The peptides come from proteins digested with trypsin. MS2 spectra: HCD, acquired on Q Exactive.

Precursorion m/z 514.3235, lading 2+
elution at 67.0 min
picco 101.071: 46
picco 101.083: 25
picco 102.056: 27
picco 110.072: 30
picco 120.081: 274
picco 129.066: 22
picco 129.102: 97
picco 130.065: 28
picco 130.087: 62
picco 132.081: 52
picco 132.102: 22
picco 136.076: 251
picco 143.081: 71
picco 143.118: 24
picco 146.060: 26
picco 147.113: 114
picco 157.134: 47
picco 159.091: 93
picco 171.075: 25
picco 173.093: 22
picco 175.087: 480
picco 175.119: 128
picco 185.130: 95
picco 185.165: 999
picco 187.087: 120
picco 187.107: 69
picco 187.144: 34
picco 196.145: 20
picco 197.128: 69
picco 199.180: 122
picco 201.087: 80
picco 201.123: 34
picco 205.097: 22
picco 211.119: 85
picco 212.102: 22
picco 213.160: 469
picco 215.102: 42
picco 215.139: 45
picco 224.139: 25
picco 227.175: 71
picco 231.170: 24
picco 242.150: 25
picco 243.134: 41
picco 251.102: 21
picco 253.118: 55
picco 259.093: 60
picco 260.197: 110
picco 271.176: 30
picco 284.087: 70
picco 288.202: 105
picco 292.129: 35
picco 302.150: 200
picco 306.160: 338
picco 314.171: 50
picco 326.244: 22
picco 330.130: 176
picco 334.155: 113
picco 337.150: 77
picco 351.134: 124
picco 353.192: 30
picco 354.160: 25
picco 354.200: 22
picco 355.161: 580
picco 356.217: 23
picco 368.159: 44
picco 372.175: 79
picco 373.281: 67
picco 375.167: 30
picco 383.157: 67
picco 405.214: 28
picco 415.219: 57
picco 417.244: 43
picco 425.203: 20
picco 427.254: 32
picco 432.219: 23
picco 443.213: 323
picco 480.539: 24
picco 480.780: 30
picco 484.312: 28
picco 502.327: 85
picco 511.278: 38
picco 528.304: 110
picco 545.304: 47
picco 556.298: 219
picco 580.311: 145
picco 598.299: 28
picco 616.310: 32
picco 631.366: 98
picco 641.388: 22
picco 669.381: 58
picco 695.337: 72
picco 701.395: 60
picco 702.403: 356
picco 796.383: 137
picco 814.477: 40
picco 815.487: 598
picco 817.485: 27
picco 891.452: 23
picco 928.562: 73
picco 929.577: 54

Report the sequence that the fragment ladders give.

In neutral form, the 2+ precursor at m/z 514.3235 has a mass of 1026.632 Da.

Starting from water plus a proton (19.018), the y series reads from the C-terminus:
y1 147.113: +128.095 = K
y2 260.197: +113.084 = L/I
y3 373.281: +113.084 = L/I
y4 502.327: +129.046 = E
y5 631.366: +129.039 = E
y6 702.403: +71.037 = A
y7 815.487: +113.084 = L/I
y8 928.562: +113.075 = L/I
Step from the last y ion to MH+: 99.08 = V

b ions in order from the N-terminus, measured from a proton (1.007):
b2 213.160: +212.153 = a gap (could be L/I + V, in either order)
b3 326.244: +113.084 = L/I

This spectrum was matched to VLLAEELIK, which has a computed mass of 1026.632 Da. The mass differences alone cannot distinguish L from I.

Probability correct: 0.99
Marked peaks: Imm-E 102.056; y1-H2O 129.102; y1-NH3 130.087; y1 147.113; a2 185.165; b2 213.160; y2 260.197; LAE internal 314.171; b3 326.244; AEE internal 330.130; ELI internal 356.217; EEL internal 372.175; y3 373.281; LLAE internal 427.254; LAEE internal 443.213; y4-H2O 484.312; y4 502.327; y5 631.366; y6 702.403; y7 815.487; y8 928.562